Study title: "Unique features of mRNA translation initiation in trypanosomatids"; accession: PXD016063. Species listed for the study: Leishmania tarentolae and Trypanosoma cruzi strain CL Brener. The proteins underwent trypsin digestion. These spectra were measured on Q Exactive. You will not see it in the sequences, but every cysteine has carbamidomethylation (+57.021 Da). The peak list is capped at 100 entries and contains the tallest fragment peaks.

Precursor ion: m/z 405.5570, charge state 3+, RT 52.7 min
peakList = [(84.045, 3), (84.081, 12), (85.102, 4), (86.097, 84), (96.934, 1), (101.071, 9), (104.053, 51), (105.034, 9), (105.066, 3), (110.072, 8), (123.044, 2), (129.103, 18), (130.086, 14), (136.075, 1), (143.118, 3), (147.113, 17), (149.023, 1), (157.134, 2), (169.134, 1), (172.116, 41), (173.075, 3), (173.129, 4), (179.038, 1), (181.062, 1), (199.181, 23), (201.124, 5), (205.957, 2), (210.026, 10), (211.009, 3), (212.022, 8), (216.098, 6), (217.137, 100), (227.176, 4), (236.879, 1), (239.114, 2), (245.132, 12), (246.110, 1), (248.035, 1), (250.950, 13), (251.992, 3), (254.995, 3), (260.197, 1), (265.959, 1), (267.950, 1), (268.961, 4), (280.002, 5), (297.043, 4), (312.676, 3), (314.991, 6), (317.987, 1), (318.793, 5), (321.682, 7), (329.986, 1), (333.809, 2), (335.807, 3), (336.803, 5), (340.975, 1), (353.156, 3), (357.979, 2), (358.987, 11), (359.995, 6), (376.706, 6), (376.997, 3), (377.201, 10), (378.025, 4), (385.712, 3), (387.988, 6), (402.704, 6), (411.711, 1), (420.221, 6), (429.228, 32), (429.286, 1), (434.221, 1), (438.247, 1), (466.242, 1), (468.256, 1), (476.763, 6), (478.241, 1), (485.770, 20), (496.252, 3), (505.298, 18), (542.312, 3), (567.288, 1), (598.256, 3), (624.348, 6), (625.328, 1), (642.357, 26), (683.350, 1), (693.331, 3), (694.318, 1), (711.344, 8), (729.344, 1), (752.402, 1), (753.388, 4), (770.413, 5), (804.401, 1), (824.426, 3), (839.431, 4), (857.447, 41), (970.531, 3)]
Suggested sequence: MIISQHTSGLK
ID confidence: high
Mods: none
Molecular formula: C52H91N15O16S
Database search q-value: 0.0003
Measured neutral mass: 1213.649 Da
Explained peaks: immonium Q-NH3 (84.045) | immonium K-NH3 (84.081) | immonium L/I (86.097) | immonium Q (101.071) | immonium M (104.053) | immonium H (110.072) | y1-H2O (129.103) | y1-NH3 (130.086) | y1 (147.113) | IS-CO internal (173.129) | II-CO internal (199.181) | IS internal (201.124) | SQ internal (216.098) | a2 (217.137) | II internal (227.176) | HT internal (239.114) | b2 (245.132) | TSG internal (246.110) | y2 (260.197) | y6-H2O++ (312.676) | y6++ (321.682) | SQH internal (353.156) | y7-H2O++ (376.706) | y7-NH3++ (377.201) | y7++ (385.712) | y8-H2O++ (420.221) | y8++ (429.228) | ISQH internal (466.242) | y9-H2O++ (476.763) | b9++ (478.241) | y9++ (485.770) | y5 (505.298) | y10++ (542.312) | y6-H2O (624.348) | y6-NH3 (625.328) | y6 (642.357) | y7-H2O (752.402) | y7-NH3 (753.388) | y7 (770.413) | y8-H2O (839.431) | y8 (857.447) | y9 (970.531)